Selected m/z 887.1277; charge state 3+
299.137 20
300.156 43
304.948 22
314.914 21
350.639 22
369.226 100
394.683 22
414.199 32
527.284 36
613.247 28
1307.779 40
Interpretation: [+27.9949]-TAVNISQPSEPSDPVTILAENVPPR
Certainty: 0.40
What each peak is: y3 (369.226) | b3 (300.156) | b4 (414.199) | b5 (527.284) | PSEPSD internal (613.247)

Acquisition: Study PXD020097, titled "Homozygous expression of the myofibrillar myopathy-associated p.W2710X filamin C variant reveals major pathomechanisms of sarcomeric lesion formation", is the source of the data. The origin of the sample is Mus musculus. Sample details: material: soleus muscle fiber sarcoplasm, laser-microdissected; extract: tryptic digest. Proteolytic enzyme: trypsin. The instrument used was Q Exactive.